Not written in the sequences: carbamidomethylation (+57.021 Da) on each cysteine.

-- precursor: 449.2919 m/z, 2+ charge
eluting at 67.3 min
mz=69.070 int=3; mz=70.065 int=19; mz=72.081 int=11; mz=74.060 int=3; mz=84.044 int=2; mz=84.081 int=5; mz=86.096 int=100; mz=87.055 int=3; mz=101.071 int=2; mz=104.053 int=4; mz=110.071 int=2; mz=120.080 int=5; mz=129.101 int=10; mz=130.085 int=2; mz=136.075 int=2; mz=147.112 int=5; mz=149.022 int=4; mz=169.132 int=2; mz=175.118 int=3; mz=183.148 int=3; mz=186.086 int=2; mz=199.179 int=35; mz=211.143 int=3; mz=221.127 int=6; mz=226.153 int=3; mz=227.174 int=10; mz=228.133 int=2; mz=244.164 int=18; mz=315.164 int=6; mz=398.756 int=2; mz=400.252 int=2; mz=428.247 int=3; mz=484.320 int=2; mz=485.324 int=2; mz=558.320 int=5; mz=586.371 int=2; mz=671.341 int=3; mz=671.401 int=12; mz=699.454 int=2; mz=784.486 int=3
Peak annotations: imm. P 70.065, imm. K-NH3 84.081, imm. L/I 86.096, imm. N 87.055, y1-H2O 129.101, y1-NH3 130.085, y1 147.112, LP-CO internal 183.148, a2 199.179, LP internal 211.143, y2-H2O 226.153, b2 227.174, NL internal 228.133, y2 244.164, ISN internal 315.164, LISN internal 428.247, y5 558.320, y6 671.401, y7 784.486
Match: ILISNLPK
ID confidence: 99%
Lower-ranked matches: none in contention
PTMs: none | Molecular formula: C42H76N10O11 | Calculated mass: 896.5695 Da | Error: -0.3 ppm | Bonds covered: 5 of 7 | Source protein: Interferon-induced protein 35 (IFI35, A0A671X926)

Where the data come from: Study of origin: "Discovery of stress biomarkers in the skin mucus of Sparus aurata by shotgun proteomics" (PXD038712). The sample comes from Sparus aurata. Digestion was done with trypsin. Spectrometer: Q Exactive.